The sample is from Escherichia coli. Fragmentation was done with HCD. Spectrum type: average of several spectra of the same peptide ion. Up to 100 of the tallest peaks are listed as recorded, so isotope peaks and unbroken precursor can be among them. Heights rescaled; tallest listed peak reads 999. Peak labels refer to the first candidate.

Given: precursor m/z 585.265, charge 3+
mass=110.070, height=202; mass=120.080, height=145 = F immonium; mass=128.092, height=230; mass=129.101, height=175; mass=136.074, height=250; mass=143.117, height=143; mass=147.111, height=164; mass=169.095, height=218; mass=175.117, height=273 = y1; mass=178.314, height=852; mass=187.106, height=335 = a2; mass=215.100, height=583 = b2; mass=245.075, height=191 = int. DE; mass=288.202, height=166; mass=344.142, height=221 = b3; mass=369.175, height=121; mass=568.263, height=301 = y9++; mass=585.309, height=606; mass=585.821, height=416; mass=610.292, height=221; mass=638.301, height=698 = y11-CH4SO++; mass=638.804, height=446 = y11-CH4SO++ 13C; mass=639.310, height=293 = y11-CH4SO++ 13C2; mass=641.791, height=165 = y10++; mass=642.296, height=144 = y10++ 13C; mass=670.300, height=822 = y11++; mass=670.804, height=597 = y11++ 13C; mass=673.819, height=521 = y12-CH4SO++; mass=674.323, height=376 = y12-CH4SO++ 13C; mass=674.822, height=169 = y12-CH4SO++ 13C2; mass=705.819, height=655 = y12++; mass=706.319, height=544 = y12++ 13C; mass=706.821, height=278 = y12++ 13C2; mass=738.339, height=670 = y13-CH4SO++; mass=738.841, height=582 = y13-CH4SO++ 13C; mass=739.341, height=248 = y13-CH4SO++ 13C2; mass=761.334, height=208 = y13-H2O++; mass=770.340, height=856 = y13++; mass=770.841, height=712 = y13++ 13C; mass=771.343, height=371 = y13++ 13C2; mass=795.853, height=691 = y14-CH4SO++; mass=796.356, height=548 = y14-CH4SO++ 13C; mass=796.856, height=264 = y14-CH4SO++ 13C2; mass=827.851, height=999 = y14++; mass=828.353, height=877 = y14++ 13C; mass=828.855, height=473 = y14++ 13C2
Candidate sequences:
1. VDEAGFEAAM(+15.99)EEQRR (confidence 0.99)
Mods: oxidation on M10; Molecular formula: C71H112N22O28S